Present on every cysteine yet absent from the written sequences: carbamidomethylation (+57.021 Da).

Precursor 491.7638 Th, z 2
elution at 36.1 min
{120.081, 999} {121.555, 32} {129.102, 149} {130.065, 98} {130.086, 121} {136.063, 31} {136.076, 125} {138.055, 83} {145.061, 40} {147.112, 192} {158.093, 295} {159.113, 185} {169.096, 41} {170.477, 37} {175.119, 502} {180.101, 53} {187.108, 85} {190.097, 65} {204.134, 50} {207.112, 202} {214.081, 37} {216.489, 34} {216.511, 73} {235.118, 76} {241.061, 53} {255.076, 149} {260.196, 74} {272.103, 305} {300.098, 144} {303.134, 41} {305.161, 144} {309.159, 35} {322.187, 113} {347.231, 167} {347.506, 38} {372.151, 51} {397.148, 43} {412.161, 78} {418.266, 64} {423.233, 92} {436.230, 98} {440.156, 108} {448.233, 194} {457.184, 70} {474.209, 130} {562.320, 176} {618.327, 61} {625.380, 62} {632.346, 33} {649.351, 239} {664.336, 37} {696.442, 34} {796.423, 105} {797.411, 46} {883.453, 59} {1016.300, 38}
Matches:
  VSFSGSASLK, 0.99
Precursor mass error: -0.1 ppm
Matched intensity: 40%
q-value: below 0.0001
Protein: Lipoprotein (PMI1098, B4ETN0)
Residues: 73-82
Protein's organism: Proteus mirabilis
Residues whose order the peaks leave open: G5-S6
Fragment annotation:
120.081 → imm(F)
649.351 → y7+
147.112 → y1+
159.113 → a2+
562.320 → y6+
347.231 → y3+
129.102 → y1-H2O+
130.086 → y1-NH3+
796.423 → y8+
187.108 → b2+
260.196 → y2+
418.266 → y4+
883.453 → y9+
169.096 → b2-H2O+

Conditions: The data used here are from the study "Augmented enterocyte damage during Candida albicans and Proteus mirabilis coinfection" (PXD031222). Species in the dataset: Candida albicans and Proteus mirabilis HI4320. Digest: trypsin. The spectra were recorded on Q Exactive HF.